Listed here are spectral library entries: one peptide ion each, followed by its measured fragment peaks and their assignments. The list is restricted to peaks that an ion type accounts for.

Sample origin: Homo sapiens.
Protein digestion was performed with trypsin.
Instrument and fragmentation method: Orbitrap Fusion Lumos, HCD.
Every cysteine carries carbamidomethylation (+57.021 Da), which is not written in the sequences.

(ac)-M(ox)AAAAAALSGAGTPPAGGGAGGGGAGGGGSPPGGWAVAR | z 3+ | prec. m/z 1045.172
175.118	8	y1
226.118	6	int PAG
246.155	13	y2
266.150	8	int PPA
345.225	8	y3
380.193	5	int PPAGG
407.222	5	y8++
416.262	9	y4
437.214	12	int PPAGGG
455.748	33	y9++
716.383	5	y7
813.436	14	y8
893.461	7	y9-NH3
910.490	79	y9
967.964	4	y25++
1007.484	14	y26-H2O++
1016.492	100	y26++
1054.541	11	y11
1095.522	6	y28++
1111.566	14	y12
1168.585	15	y13
1225.608	32	y14
1353.666	8	y16
1354.668	8	y16 iso1
1410.692	7	y17
1467.708	7	y18
1524.731	16	y19
1652.793	4	y21
1709.811	6	y22
1766.833	14	y23
1837.864	5	b24
1934.921	9	y25
ID confidence: 99%